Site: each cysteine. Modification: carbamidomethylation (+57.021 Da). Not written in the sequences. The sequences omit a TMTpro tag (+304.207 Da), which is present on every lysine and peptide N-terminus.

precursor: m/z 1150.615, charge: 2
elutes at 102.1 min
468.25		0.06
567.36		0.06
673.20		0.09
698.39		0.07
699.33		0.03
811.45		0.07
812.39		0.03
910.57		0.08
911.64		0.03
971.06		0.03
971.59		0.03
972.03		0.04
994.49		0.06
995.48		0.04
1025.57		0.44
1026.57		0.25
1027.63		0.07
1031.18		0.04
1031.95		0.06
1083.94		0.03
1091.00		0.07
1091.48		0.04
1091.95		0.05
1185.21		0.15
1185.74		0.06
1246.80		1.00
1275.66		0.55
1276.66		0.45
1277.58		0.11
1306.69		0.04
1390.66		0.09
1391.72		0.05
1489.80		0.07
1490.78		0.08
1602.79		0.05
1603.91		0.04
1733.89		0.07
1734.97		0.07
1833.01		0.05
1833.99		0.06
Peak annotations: y10 994.49, y13 +PAI 1275.66, y14 +D 1390.66, y15 +V 1489.80, y16 +I 1602.79, y17 +M 1733.89, y18 +V 1833.01, b1 +Y 468.25, b2 +V 567.36, b3 +M 698.39, b4 +I 811.45, b5 +V 910.57, b6 +D 1025.57, b9 +PAI 1306.69, b3 13C 699.33, b4 13C 812.39, b5 13C 911.64, y10 13C 995.48, b6 13C 1026.57, y13 13C 1276.66, y14 13C 1391.72, y15 13C 1490.78, y16 13C 1603.91, y17 13C 1734.97, y18 13C 1833.99
Candidate: YVMIVDPAISISGPAGSYR (prob. 90%)
PTMs: only the fixed ones
Formula: C98[13C]7H167N23[15N]2O30S
Explained intensity: 61%
Backbone bonds with an ion: 7 of 18
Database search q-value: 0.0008
Taxon: Macaca mulatta
Measured neutral mass: 2299.215 Da

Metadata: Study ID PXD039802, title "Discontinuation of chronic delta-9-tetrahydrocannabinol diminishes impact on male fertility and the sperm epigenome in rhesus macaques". The sample was sourced from Macaca mulatta. Sample conditions: run type: fraction series; material: seminal fluid; mixed conditions: pre-THC, moderate THC, heavy THC and post-discontinuation samples plus pooled reference. The protease here was trypsin. Recorded on Orbitrap Fusion. Fragments were measured at unit resolution, so match them within 0.5 m/z.